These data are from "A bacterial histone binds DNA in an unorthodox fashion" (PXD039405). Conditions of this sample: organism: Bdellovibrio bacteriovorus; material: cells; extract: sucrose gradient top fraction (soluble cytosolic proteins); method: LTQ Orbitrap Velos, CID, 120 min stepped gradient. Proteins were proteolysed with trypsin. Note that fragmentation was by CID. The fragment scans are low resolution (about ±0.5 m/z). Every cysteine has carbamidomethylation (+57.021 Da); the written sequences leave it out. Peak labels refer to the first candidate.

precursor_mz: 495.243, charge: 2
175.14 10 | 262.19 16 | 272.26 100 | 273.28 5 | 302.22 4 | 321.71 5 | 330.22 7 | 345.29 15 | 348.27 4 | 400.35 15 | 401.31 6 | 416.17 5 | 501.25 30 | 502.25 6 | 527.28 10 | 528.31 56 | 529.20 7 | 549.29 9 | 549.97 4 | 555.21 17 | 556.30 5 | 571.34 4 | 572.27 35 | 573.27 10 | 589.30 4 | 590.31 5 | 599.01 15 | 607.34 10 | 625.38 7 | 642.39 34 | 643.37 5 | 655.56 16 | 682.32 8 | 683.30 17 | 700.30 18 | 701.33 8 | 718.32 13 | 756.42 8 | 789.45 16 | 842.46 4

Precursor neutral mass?
988.471 Da, found by subtracting 1.00728 from the m/z and multiplying the difference by 2.

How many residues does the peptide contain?
It contains 9 residues.

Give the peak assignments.
175.14: y1+ | 272.26: y2+ | 400.35: y3+ | 528.31: y5+ | 642.39: y6+ | 321.71: y6++ | 789.45: y7+ | 348.27: b3+ | 590.31: b6+ | 718.32: b7+ | 625.38: y6-NH3+ | 842.46: y8-H2O+ | 330.22: b3-H2O+ | 501.25: b5-H2O+ | 572.27: b6-H2O+ | 700.30: b7-H2O+ | 529.20: y5+ isotope | 643.37: y6+ isotope

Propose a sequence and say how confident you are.
EAFNGAQPR
ID confidence: almost certain

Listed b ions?
b3, b6 and b7.

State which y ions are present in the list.
y1, y2, y3, y5, y6 and y7.

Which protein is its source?
Putative amidohydrolase (Bd0943, Q6MPB5, Bdellovibrio bacteriovorus), residues 31 to 39.